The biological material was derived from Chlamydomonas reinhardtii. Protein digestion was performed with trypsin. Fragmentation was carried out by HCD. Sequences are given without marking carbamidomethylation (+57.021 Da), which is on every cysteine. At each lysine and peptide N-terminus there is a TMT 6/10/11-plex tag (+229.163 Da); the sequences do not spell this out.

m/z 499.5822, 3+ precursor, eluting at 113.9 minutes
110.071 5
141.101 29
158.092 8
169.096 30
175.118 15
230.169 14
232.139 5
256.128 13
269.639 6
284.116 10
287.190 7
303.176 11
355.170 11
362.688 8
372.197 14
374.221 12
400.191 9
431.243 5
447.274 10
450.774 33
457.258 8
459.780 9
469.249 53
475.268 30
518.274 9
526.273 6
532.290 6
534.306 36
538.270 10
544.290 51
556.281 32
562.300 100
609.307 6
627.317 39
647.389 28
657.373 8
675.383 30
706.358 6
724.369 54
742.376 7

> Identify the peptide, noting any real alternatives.
GSTSLPASPS[Phospho]AGR [0.98]

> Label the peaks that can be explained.
562.30 = b4, 724.37 = y8-H3PO4, 469.25 = y5-H3PO4, 544.29 = b4-H2O, 627.32 = y7-H3PO4, 534.31 = a4, 556.28 = y6-H3PO4, 675.38 = b5, 169.10 = internal PA, 475.27 = b3, 141.10 = internal PA-CO, 647.39 = a5, 175.12 = y1, 372.20 = y4-H3PO4, 230.17 = tag ion, 256.13 = internal PAS, 374.22 = b2, 303.18 = y3, 447.27 = a3, 284.12 = y5++, 457.26 = b3-H2O, 657.37 = b5-H2O, 362.69 = y8-H3PO4++, 158.09 = y1-NH3, 287.19 = b1, 232.14 = y2

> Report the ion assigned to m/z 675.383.
It is b5 at m/z 675.383: the first 5 residues (GSTSL), charge 1+.